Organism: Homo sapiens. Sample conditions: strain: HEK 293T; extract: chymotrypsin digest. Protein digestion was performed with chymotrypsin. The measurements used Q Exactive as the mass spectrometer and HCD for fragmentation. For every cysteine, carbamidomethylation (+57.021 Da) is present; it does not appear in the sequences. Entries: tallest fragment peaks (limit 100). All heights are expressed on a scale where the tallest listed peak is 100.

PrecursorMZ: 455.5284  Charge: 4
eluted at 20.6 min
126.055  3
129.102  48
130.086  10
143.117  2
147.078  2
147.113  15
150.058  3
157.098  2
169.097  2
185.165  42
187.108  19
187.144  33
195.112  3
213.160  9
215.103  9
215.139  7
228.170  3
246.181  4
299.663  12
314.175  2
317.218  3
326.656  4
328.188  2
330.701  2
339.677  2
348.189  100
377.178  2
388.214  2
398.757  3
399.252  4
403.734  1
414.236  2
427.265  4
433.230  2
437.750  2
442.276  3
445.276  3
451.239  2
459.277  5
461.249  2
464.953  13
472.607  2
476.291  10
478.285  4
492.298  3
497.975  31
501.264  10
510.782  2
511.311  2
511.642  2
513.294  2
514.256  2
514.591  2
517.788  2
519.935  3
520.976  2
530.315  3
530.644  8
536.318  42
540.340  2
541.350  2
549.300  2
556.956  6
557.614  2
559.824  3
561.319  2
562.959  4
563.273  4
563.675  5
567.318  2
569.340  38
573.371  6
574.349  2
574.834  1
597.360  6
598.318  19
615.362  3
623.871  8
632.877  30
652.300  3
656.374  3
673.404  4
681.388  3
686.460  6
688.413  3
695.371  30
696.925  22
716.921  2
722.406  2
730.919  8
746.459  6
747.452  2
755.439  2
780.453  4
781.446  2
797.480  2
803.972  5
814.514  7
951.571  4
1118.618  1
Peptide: IVDVKANKHQIKQAVK (very strong, 99%)
Precursor mass error: +0.3 ppm
Matched intensity: 53%
Bonds covered: 15 of 15
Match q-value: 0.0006
Protein: Large ribosomal subunit protein uL23 (RPL23A, P62750)
Location: 99-114
Termini: one end was not made by the enzyme
Residues whose order the peaks leave open: none
Ions assigned:
147.113: y1
246.181: y2
317.218: y3
445.276: y4
573.371: y5
686.460: y6
814.514: y7
951.571: y8
476.291: y8^2+
540.340: y9^2+
597.360: y10^2+
632.877: y11^2+
696.925: y12^2+
464.953: y12^3+
746.459: y13^2+
497.975: y13^3+
803.972: y14^2+
536.318: y14^3+
569.340: y15^3+
213.160: b2
328.188: b3
623.871: b11^2+
129.102: y1-18
130.086: y1-17
228.170: y2-18
427.265: y4-18
797.480: y7-17
399.252: y7-17^2+
688.413: y12-17^2+
185.165: a2
187.108: internal VD-28
215.103: internal VD
414.236: internal DVKA
442.276: internal KANK
451.239: internal ANKH